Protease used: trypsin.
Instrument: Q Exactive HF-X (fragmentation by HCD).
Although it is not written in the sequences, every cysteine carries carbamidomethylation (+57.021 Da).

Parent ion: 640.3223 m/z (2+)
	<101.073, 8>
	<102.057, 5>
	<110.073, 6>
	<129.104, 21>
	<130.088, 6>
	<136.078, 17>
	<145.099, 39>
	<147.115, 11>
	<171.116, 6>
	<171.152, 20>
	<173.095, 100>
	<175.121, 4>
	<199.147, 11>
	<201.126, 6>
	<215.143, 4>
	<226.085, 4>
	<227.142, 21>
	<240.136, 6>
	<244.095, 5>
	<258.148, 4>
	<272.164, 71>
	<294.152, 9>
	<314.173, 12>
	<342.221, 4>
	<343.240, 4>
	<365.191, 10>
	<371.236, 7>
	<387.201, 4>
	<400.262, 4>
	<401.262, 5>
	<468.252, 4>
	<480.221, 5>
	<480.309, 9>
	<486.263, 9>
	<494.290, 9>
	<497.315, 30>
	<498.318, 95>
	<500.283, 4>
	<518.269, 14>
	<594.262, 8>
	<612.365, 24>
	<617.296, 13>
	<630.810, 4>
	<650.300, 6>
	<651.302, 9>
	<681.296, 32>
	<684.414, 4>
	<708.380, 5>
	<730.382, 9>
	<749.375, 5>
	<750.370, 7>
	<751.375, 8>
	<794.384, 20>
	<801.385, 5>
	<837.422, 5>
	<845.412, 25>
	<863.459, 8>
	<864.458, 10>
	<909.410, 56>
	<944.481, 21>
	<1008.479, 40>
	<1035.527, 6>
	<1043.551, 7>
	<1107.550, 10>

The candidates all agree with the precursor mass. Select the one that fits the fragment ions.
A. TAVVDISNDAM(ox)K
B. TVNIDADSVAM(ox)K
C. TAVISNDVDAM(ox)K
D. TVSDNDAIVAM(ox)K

The answer is A, TAVVDISNDAM(ox)K. Ion matches (b and y): 13 for A, 4 for B, 8 for C and 4 for D.

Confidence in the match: 0.99
Peak identities: b2 173.10 | b3 272.16 | y8 909.41 | y9 1008.48 | a2 145.10 | y6 681.30 | y8-64 845.41 | y9-64 944.48 | y1-18 129.10 | internal VV-28 171.15 | y7 794.38 | y6-64 617.30 | internal VVD 314.17 | internal VV 199.15 | y1 147.12 | y10 1107.55 | y3 365.19 | y7-64 730.38 | y2 294.15 | b5 486.26 | y5 594.26 | b4 371.24 | y10-64 1043.55 | internal IS 201.13 | internal AV 171.12 | y1-17 130.09 | y4 480.22 | a4 343.24 | b5-18 468.25